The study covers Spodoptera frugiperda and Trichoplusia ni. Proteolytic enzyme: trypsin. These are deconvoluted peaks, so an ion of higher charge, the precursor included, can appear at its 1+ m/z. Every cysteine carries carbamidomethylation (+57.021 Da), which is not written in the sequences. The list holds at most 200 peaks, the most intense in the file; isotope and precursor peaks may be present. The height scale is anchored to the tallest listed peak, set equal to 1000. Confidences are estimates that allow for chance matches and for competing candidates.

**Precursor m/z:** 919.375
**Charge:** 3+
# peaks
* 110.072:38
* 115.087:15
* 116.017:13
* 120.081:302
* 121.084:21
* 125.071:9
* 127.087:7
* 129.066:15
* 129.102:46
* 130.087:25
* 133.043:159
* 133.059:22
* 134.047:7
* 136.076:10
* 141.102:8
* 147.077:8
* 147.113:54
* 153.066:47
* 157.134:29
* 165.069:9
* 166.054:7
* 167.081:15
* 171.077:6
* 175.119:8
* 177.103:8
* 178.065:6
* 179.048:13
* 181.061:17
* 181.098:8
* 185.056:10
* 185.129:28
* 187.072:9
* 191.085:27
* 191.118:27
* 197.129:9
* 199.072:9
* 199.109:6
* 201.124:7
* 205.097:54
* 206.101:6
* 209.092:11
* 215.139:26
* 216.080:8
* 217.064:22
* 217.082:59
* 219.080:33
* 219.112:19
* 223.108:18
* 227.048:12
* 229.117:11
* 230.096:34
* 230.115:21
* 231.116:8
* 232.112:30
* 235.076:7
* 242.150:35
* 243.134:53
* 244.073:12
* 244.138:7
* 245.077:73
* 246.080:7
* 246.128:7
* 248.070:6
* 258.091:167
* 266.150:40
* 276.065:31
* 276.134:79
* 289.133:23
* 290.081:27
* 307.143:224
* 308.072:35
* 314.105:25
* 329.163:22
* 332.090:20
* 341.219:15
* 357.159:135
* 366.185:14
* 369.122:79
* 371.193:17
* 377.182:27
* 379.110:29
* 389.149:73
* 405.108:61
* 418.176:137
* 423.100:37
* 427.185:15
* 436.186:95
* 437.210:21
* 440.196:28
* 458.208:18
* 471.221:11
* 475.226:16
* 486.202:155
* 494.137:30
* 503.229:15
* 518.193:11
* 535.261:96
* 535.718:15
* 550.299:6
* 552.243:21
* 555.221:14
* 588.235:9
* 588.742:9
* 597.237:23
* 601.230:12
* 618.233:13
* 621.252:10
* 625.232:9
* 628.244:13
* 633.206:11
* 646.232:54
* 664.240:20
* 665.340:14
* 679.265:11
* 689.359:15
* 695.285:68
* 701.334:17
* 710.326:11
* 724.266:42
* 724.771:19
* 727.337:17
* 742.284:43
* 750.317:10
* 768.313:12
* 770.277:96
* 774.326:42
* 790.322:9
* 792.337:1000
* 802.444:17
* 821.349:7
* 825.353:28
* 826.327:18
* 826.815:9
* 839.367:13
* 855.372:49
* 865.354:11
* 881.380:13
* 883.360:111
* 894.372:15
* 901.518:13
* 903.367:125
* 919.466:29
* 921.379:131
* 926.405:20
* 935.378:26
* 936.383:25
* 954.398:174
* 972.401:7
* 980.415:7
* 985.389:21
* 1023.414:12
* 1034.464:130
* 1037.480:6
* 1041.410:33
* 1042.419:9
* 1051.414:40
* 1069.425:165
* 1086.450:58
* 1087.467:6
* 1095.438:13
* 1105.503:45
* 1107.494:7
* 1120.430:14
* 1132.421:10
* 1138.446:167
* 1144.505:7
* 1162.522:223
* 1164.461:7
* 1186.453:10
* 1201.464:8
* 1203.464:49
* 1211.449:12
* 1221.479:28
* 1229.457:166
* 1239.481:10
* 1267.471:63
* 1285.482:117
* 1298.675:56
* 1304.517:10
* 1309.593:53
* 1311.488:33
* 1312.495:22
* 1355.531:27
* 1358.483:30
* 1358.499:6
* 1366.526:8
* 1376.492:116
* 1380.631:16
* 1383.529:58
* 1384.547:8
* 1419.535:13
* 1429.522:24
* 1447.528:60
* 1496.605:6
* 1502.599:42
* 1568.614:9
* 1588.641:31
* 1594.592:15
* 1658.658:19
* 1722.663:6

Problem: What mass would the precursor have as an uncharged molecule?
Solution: The value is 2755.103 Da, the product of (m/z − 1.00728) and 3.

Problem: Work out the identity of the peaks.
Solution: [(147.113, "y1"), (307.143, "y2"), (436.186, "y3"), (695.285, "y5"), (792.337, "y6"), (921.379, "y7"), (1034.464, "y8"), (1105.503, "y9"), (1162.522, "y10"), (1309.593, "y11"), (1380.631, "y12"), (245.077, "b2"), (405.108, "b3"), (518.193, "b4"), (770.277, "b6"), (883.360, "b7"), (954.398, "b8"), (1069.425, "b9"), (1229.457, "b10"), (1376.492, "b11"), (1447.528, "b12"), (724.266, "b12++"), (1594.592, "b13"), (1722.663, "b15"), (129.102, "y1-H2O"), (130.087, "y1-NH3"), (289.133, "y2-H2O"), (418.176, "y3-H2O"), (774.326, "y6-H2O"), (903.367, "y7-H2O"), (1144.505, "y10-H2O"), (865.354, "b7-H2O"), (1051.414, "b9-H2O"), (1211.449, "b10-H2O"), (1312.495, "b11-CH4SO"), (1358.483, "b11-H2O"), (1383.529, "b12-CH4SO"), (1429.522, "b12-H2O"), (1658.658, "b15-CH4SO"), (217.082, "a2"), (742.284, "a6"), (855.372, "a7"), (926.405, "a8"), (1201.464, "a10"), (1419.535, "a12"), (129.066, "internal-GA"), (157.134, "internal-LA-CO"), (177.103, "internal-FG-CO"), (185.129, "internal-LA"), (187.072, "internal-AD"), (191.085, "internal-M[+15.9949]A-CO"), (191.118, "internal-AF-CO"), (201.124, "internal-LD-CO"), (205.097, "internal-FG"), (215.139, "internal-LE-CO"), (219.080, "internal-M[+15.9949]A"), (219.112, "internal-AF"), (229.117, "internal-LD"), (230.096, "internal-PC-CO"), (242.150, "internal-GAL"), (243.134, "internal-LE"), (248.070, "internal-DC-CO"), (258.091, "internal-PC"), (276.065, "internal-DC"), (276.134, "internal-AFG"), (290.081, "internal-EC"), (308.072, "internal-CM[+15.9949]"), (357.159, "internal-PCV"), (371.193, "internal-GALE"), (379.110, "internal-CM[+15.9949]A"), (389.149, "internal-CLD"), (423.100, "internal-DCM[+15.9949]"), (486.202, "internal-EPCV"), (494.137, "internal-ADCM[+15.9949]"), (646.232, "internal-PCVEC"), (110.072, "immonium H"), (120.081, "immonium F"), (133.043, "immonium C(cam)"), (121.084, "immonium F M+1"), (134.047, "immonium C(cam) M+1"), (206.101, "internal-FG M+1"), (244.138, "internal-LE M+1"), (246.080, "b2 M+1"), (724.771, "b12++ M+1")]

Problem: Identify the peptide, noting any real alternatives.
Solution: DECLDHLADCM[+15.9949]AFGALEPCVECK
Chance of being right: 0.99
Next best: nothing close

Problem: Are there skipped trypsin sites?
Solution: None present.

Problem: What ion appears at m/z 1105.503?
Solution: Ion y9 is the peak at m/z 1105.503: the last 9 residues (ALEPCVECK), charge 1+.

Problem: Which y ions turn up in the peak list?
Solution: y1, y2, y3, y5, y6, y7, y8, y9, y10, y11 and y12.

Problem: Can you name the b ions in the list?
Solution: b2, b3, b4, b6, b7, b8, b9, b10, b11, b12, b13 and b15.